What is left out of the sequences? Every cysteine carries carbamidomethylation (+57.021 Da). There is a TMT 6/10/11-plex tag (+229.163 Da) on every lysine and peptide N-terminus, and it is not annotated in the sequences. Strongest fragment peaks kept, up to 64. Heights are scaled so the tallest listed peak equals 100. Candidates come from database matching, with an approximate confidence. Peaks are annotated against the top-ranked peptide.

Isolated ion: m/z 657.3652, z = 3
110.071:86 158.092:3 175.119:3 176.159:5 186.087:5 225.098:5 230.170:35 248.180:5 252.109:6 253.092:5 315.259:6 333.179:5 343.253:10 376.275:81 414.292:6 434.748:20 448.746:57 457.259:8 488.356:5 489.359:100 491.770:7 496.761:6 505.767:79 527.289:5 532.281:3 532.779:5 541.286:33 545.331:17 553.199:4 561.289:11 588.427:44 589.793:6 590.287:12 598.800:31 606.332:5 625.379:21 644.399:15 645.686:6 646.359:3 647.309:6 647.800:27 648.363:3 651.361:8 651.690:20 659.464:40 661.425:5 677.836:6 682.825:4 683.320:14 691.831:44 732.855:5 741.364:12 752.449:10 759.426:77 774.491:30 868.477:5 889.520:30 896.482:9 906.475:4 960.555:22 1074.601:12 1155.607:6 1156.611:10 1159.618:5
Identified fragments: y1 = 376.275; y2 = 489.359; y3 = 588.427; y4 = 659.464; y5 = 774.491; y6 = 889.520; y7 = 960.555; y8 = 1074.601; y9++ = 606.332; b1 = 343.253; b2 = 414.292; b3 = 545.331; b4 = 644.399; b5 = 759.426; b6 = 896.482; b6++ = 448.746; b7++ = 505.767; b8++ = 541.286; b9++ = 598.800; b11++ = 691.831; b12++ = 741.364; b7-H2O++ = 496.761; b8-H2O++ = 532.281; b9-H2O++ = 589.793; b9-NH3++ = 590.287; b10-H2O++ = 647.309; b10-NH3++ = 647.800; b11-H2O++ = 682.825; b11-NH3++ = 683.320; b12-NH3++ = 732.855; a1 = 315.259; prec-H2O+++ = 651.361; prec-NH3+++ = 651.690; int(NA-CO) = 158.092; int(NA) = 186.087; int(DH-CO) = 225.098; int(HN) = 252.109; int(DH) = 253.092; H immonium = 110.071; cleaved tag = 230.170
Candidate: IAMVDHNADDAVIK
ID confidence: 0.99
Also possible: none found
Modifications: only the fixed ones
Theoretical neutral mass: 1969.0708 Da
Share of listed intensity explained: 86%
Cleavages seen: 13 of 13
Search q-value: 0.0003
Protein match: SAF domain-containing protein (DQK91_02520, A0A6P1ZNK7)
Location: 51-64
Species: Oceanidesulfovibrio marinus
Measured neutral mass: 1969.074 Da
Order not fixed by the main ion series: none

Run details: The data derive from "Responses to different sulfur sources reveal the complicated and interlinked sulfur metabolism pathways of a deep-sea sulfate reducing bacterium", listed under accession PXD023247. The sample originates from Oceanidesulfovibrio marinus. Experimental condition: run type: fraction series; strain: CS1; material: cells. Enzyme: trypsin. MS2 spectra: HCD, acquired on Q Exactive Plus.